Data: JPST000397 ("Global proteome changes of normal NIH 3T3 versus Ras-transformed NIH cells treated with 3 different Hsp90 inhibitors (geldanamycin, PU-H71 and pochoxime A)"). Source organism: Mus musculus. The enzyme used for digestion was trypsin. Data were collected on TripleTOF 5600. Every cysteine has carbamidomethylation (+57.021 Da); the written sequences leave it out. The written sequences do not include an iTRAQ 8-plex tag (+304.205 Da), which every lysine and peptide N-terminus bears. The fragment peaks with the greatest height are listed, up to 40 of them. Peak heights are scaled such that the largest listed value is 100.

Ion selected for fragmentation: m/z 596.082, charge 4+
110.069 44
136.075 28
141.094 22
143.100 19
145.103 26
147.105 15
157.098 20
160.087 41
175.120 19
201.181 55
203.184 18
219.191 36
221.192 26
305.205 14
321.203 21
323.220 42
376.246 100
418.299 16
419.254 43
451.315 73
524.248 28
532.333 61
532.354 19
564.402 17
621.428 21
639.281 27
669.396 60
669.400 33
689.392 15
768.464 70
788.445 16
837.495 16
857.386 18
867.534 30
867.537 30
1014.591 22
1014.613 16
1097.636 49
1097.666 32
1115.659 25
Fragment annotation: Imm-H 110.069, b1+ 419.254, y1+ 451.315, b2+ 532.333, y2+ 564.402, y3+ 621.428, b3+ 669.400, b4+ 768.464, y5+ 837.495, b5+ 867.537, b6+ 1014.613, b7-H2O+ 1097.636, b7+ 1115.659
Rank 1: NLHVVFTMNPSSEGLK (99%)
Calculated monoisotopic mass: 2380.3034 Da
Intensity explained: 39%
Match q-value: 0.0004
Protein's organism: Mus musculus
Order not fixed by the main ion series: M8-S11, S12-E13